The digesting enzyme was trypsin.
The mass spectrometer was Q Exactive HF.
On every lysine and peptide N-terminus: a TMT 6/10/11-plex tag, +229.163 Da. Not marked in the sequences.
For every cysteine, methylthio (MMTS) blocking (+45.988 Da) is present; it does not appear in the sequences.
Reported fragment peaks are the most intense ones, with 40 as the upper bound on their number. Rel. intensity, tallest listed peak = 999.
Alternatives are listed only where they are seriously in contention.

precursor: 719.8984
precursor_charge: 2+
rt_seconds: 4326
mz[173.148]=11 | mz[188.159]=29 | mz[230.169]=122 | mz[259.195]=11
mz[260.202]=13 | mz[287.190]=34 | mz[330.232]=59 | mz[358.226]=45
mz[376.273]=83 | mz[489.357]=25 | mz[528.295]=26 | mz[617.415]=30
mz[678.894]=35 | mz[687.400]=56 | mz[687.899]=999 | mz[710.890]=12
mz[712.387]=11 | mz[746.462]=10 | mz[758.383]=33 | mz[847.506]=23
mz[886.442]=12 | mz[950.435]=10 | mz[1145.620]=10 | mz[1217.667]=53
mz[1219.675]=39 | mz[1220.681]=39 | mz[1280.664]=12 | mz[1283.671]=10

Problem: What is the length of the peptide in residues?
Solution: Peptide length = 9 residues.

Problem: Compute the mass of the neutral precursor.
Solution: 1437.782 Da, from (m/z − 1.00728) × 2.

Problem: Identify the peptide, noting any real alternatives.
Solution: GAM[Oxidation]STEQIK - very strong

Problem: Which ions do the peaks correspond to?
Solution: 687.90: parent-CH4SO^2 | 230.17: tag ion | 376.27: y_1 | 330.23: a_2 | 358.23: b_2 | 287.19: b_1 | 758.38: b_6-CH4SO | 617.42: y_3 | 528.30: b_4-CH4SO | 489.36: y_2 | 847.51: y_5 | 886.44: b_7-CH4SO | 710.89: parent-H2O^2 | 259.20: a_1 | 746.46: y_4 | 950.44: b_7

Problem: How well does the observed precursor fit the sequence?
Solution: Compared with the calculated m/z (719.9024), the error amounts to -5.6 ppm.